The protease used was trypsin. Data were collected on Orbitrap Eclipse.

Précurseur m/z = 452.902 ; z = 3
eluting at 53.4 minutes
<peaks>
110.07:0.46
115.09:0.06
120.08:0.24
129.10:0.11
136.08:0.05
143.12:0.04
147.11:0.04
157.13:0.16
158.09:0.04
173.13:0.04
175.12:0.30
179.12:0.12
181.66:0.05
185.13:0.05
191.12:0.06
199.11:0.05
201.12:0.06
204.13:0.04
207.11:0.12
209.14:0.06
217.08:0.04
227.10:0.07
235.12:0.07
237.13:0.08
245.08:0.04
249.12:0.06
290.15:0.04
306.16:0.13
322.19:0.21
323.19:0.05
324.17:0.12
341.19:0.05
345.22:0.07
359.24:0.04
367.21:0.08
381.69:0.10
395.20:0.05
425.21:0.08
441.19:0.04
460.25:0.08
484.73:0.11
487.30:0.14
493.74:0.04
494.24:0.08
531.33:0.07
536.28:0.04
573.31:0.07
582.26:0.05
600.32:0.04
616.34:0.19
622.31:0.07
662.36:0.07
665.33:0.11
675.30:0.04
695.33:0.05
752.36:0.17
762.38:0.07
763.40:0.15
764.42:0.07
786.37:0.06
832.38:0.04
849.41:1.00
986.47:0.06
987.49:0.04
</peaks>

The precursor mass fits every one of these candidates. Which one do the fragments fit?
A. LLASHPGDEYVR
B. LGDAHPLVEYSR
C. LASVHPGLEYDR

C, that is, LASVHPGLEYDR. Ion types: b and y; matched: 2 for A, 5 for B and 12 for C.

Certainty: very strong
Fragment annotation: H immonium at 110.07; Y immonium at 136.08; a2 at 157.13; y1-NH3 at 158.09; y1 at 175.12; b2 at 185.13; int. VH-CO at 209.14; int. HP at 235.12; int. VH at 237.13; y2 at 290.15; int. SVH-H2O at 306.16; int. SVH at 324.17; int. ASVH at 395.20; y7²⁺ at 425.21; y8-H2O²⁺ at 484.73; y8²⁺ at 493.74; y4 at 582.26; y11²⁺ at 622.31; b7 at 662.36; int. PGLEYD at 675.30; y5 at 695.33; y6 at 752.36; y7-NH3 at 832.38; y7 at 849.41; y8 at 986.47